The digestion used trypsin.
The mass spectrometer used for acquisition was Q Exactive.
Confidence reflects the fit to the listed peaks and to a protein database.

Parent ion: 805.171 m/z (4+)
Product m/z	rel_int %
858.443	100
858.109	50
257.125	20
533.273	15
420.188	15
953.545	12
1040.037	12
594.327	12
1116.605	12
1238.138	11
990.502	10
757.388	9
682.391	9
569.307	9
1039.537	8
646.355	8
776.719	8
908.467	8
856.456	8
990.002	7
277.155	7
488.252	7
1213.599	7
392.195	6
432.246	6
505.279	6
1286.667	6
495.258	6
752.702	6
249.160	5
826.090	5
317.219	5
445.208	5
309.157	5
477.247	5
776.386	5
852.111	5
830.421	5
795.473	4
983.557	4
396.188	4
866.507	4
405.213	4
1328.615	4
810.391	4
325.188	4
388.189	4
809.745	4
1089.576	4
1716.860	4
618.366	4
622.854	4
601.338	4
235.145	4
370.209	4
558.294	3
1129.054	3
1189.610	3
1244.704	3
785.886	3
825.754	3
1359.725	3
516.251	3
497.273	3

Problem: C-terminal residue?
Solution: Residue: lysine (K).

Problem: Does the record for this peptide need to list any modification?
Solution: The answer is no.

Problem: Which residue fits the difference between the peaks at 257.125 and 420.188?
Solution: For a gap of 163.063, the match is tyrosine (Y), with residue mass 163.063.

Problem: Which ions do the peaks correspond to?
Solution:
internal YI-CO	249.16
b3	257.13
internal YI	277.16
internal PPN	309.16
y3	317.22
a4	392.20
internal PPNS	396.19
internal QYI	405.21
b4	420.19
y4	432.25
internal PPNSV	495.26
internal PNSVV	497.27
a5	505.28
b5-NH3	516.25
b5	533.27
y5	569.31
internal PPNSVV	594.33
a6	618.37
y11++	622.85
b6	646.36
y6	682.39
y14-H2O++	757.39
y7	795.47
y24+++	825.75
y24+++ iso1	826.09
y16++	830.42
y25+++	858.11
y25+++ iso1	858.44
y8	866.51
y18++	908.47
y9	953.55
y19++	990.00
y19++ iso1	990.50
y20++	1039.54
y20++ iso1	1040.04
y10	1116.61
y23++	1189.61
y24++	1238.14
y11	1244.70
y25++	1286.67
y12	1359.73
y17	1716.86

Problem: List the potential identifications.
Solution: GAQYILPPNSVVYVGGAGDDKYSAILHDAVK [99%]